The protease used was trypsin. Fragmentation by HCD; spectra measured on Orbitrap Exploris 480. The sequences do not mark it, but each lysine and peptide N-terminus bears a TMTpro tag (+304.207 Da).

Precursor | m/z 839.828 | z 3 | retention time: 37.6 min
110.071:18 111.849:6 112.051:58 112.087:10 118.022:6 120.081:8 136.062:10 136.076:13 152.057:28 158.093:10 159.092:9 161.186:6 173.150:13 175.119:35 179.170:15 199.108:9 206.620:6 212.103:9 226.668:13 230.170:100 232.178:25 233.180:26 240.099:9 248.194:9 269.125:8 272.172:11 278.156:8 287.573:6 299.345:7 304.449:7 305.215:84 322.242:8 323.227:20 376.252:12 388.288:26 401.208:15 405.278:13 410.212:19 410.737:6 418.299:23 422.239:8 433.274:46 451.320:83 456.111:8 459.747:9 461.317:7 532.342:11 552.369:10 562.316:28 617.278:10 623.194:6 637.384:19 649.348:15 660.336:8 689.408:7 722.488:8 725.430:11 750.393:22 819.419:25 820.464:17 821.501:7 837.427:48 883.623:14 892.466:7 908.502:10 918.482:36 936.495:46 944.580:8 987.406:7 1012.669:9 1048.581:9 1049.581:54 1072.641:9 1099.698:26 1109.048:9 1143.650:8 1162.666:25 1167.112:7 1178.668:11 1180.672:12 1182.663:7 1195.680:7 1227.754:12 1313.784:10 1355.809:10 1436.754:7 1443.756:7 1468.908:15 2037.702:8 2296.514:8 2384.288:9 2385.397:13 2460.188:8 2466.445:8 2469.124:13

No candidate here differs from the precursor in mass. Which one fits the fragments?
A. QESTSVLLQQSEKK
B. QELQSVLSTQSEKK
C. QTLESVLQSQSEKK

Candidate A, QESTSVLLQQSEKK. The counts of b and y ions that match are 15 for A, 7 for B and 6 for C.

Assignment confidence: confident, 99%
Peak labels: 451.32 y1+; 883.62 y2+; 1012.67 y3+; 1099.70 y4+; 1227.75 y5+; 1355.81 y6+; 1468.91 y7+; 433.27 b1+; 562.32 b2+; 649.35 b3+; 750.39 b4+; 837.43 b5+; 936.50 b6+; 1049.58 b7+; 1162.67 b8+; 819.42 b5-H2O+; 918.48 b6-H2O+; 405.28 a1+; 908.50 a6+; 305.22 whole tag